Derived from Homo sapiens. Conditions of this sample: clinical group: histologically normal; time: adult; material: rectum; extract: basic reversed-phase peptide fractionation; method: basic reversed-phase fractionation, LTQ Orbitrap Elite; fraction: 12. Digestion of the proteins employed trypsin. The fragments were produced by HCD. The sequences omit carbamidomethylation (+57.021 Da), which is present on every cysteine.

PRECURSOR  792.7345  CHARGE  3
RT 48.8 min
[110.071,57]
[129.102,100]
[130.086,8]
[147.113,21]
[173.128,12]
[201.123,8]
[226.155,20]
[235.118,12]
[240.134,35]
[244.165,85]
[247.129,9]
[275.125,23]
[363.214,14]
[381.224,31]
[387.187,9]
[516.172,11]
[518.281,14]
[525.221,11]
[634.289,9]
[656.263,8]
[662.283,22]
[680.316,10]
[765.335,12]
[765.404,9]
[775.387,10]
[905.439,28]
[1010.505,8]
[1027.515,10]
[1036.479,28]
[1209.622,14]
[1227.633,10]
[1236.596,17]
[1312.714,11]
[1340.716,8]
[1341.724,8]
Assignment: EKENIRQEISIMNCLHHPK, 99%
Mods: only the fixed ones; Chemical formula: C100H166N32O31S2; Precursor mass error: -0.9 ppm; Explained intensity: 86%; Protein match: Myosin light chain kinase, smooth muscle (MYLK, Q15746); Taxon: Homo sapiens
Fragment matches:
[110.071,57] (H immonium)
[129.102,100] (y1-H2O)
[130.086,8] (y1-NH3)
[147.113,21] (y1)
[173.128,12] (int. IS-CO)
[201.123,8] (int. IS)
[226.155,20] (y2-H2O)
[235.118,12] (int. HP)
[240.134,35] (b2-H2O)
[244.165,85] (y2)
[247.129,9] (int. HH-CO)
[275.125,23] (int. HH)
[363.214,14] (y3-H2O)
[381.224,31] (y3)
[387.187,9] (b3)
[516.172,11] (?)
[518.281,14] (y4)
[525.221,11] (int. NCLH)
[634.289,9] (?)
[656.263,8] (?)
[662.283,22] (?)
[680.316,10] (?)
[765.335,12] (?)
[765.404,9] (?)
[775.387,10] (?)
[905.439,28] (y7)
[1010.505,8] (?)
[1027.515,10] (b8)
[1036.479,28] (y8)
[1209.622,14] (b10-H2O)
[1227.633,10] (b10)
[1236.596,17] (y10)
[1312.714,11] (a11)
[1340.716,8] (b11)
[1341.724,8] (b11 M+1)